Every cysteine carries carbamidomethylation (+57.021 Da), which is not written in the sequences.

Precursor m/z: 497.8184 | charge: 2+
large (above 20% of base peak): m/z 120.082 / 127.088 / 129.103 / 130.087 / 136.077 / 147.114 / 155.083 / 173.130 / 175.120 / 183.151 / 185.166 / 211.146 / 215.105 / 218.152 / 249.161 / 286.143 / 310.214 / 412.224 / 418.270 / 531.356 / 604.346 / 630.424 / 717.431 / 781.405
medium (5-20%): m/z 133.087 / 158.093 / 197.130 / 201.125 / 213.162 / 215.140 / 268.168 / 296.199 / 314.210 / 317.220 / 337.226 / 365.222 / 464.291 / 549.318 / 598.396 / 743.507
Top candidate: PGPIVLTVAK (0.99)
Modified residues: none | Molecular formula: C47H83N11O12 | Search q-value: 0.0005 | Taxon: Homo sapiens | Observed mass: 993.622 Da
Fragment matches: a2 at 127.09, y1-H2O at 129.10, y1-NH3 at 130.09, y1 at 147.11, b2 at 155.08, y2-NH3 at 201.13, y2 at 218.15, GPI internal at 268.17, VLT-H2O internal at 296.20, PIV internal at 310.21, VLT internal at 314.21, y3 at 317.22, a4 at 337.23, b4 at 365.22, y4 at 418.27, b5 at 464.29, y5 at 531.36, y6 at 630.42, y7 at 743.51

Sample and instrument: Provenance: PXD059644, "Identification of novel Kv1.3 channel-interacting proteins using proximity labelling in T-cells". Taxonomy: Homo sapiens. Experimental condition: strain: Jurkat clone E6-1; material: cells; medium: RPMI-1640 with 10% FBS. For digestion, trypsin was used. Measured on Q Exactive. Fragment peaks have been charge-reduced to 1+ wherever their charge could be determined.